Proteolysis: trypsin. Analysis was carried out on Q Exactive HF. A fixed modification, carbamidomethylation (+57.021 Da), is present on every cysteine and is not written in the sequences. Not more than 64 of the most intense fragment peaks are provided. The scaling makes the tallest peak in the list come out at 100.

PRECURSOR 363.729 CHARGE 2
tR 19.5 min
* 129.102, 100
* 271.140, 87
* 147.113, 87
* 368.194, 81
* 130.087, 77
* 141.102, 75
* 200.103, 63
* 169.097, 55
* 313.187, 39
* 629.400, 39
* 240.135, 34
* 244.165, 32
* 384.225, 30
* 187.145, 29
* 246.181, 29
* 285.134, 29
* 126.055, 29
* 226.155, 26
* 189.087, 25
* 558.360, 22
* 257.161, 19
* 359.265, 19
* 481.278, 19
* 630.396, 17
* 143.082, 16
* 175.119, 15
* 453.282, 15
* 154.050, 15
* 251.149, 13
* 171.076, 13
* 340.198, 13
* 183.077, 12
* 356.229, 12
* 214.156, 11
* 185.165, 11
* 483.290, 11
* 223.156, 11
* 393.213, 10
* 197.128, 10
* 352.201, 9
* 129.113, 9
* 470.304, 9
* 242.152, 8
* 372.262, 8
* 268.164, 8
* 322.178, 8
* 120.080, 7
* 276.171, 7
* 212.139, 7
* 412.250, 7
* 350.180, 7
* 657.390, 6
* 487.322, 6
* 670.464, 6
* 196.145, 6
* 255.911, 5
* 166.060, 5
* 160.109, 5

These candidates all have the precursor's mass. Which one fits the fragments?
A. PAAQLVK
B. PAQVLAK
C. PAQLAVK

Selected: A, PAAQLVK. Totals of matched b and y ions: 11 for A, 4 for B and 6 for C.

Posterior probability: 0.99
Fragment assignments: 129.10 (y(1)-H2O), 130.09 (y(1)-NH3), 141.10 (a(2)), 143.08 (internal-AA), 147.11 (y(1)), 169.10 (b(2)), 200.10 (internal-AQ), 212.14 (a(3)), 214.16 (internal-QL-CO), 240.14 (b(3)), 242.15 (internal-QL), 244.17 (y(4) 2+), 246.18 (y(2)), 271.14 (internal-AAQ), 313.19 (internal-AQL), 340.20 (a(4)), 350.18 (b(4)-H2O), 359.27 (y(3)), 368.19 (b(4)), 384.23 (internal-AAQL), 453.28 (a(5)), 481.28 (b(5)), 487.32 (y(4)), 558.36 (y(5)), 629.40 (y(6))